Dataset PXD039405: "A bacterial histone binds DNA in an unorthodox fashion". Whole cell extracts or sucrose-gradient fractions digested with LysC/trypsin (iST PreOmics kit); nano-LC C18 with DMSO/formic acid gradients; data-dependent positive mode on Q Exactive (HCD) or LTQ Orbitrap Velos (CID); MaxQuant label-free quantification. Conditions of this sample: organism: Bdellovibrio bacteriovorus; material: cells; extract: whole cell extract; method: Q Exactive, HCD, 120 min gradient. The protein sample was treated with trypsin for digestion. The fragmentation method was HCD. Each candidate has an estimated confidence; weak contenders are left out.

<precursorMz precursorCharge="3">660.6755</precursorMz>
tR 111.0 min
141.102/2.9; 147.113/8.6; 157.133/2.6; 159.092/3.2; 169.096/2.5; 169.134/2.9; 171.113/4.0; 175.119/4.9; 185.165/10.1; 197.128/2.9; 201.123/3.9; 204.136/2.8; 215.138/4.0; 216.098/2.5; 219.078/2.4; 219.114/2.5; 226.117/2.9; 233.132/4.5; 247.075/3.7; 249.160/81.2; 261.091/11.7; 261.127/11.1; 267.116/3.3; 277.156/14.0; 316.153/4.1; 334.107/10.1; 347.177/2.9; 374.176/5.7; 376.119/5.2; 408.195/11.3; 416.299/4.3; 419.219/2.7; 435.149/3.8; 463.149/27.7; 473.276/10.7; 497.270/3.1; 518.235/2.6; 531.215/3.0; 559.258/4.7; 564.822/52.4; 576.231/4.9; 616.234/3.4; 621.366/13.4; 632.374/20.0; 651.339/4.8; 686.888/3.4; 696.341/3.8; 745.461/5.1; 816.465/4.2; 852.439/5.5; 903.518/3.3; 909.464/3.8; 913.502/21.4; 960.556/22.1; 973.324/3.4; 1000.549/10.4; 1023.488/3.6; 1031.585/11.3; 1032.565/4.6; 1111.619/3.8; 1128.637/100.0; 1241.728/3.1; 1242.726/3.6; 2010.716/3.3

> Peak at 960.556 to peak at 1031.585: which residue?
The spacing of 71.029 matches alanine (A), whose residue mass is 71.037.

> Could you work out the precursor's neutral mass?
The m/z less the proton mass (1.00728), all multiplied by 3, is 1979.005 Da.

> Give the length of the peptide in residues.
18 residues.

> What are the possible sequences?
YLSDMELPAGSAISELRK, probability 0.98

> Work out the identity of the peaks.
141.10 internal PA-CO, 147.11 y(1), 169.10 internal PA, 201.12 internal LS, 216.10 internal AGS, 226.12 internal PAG, 247.08 internal DM, 249.16 a(2), 261.09 internal ME, 277.16 b(2), 316.15 internal LSD, 334.11 internal SDM, 374.18 internal MEL, 376.12 internal DME, 416.30 y(3), 463.15 internal SDME, 497.27 internal PAGSAI, 564.82 y(11)++, 621.37 y(12)++, 632.37 y(5), 745.46 y(6), 852.44 y(16)++, 903.52 y(8), 960.56 y(9), 1031.59 y(10), 1111.62 y(11)-NH3, 1128.64 y(11), 1241.73 y(12), 1242.73 y(12) iso1

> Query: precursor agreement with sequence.
Theory gives m/z 660.6751; the error is then +0.7 ppm.

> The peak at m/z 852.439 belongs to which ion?
Assignment for m/z 852.439: y(16)++, i.e. the last 16 residues (SDMELPAGSAISELRK), charge 2+.

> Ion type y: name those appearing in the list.
y1, y3, y5, y6, y8, y9, y10, y11, y12 and y16.

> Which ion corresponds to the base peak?
Identity of m/z 1128.637: y(11) - the last 11 residues (PAGSAISELRK), charge 1+.